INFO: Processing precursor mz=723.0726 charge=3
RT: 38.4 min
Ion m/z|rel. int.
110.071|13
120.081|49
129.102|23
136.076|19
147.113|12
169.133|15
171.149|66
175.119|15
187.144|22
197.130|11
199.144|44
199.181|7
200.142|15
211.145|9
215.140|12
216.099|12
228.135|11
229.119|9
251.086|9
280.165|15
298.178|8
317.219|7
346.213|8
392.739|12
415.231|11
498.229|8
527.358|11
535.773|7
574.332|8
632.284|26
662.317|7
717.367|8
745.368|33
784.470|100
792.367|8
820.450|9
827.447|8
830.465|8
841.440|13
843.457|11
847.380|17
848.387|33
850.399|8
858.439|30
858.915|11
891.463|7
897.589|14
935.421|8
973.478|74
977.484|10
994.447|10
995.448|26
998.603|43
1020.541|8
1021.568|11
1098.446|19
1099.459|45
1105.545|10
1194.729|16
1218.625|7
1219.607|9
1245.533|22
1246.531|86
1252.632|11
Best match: RAESGMIIDPVTLPLNSVVR - 90%
PTMs: none
Formula: C94H163N27O29S
Calculated mass: 2166.1831 Da
Mass error: +5.9 ppm
Intensity explained: 30%
Bond coverage: 8 of 19
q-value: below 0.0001
Species: Cellulophaga lytica
Neutral mass: 2166.196 Da
Stretches of unproven order: R1-M6, I8-D9, T12-L13, P14-L15, N16-V19
Explained peaks: 175.119 y1 | 574.332 y5 | 784.470 y7 | 392.739 y7 2+ | 998.603 y9 | 1194.729 y11 | 632.284 b6 | 745.368 b7 | 973.478 b9 | 535.773 b10 2+ | 1252.632 b12-H2O | 280.165 PVT-H2O internal | 298.178 PVT internal

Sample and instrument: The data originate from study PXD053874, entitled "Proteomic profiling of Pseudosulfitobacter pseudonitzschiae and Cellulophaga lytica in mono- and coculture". Species in the dataset: Cellulophaga lytica and Pseudosulfitobacter pseudonitzschiae. Sample details: material: cells from agar colonies; medium: RMAR agar (1.2% agar). Digestion enzyme: trypsin. Instrument and fragmentation method: Orbitrap Exploris 480, HCD.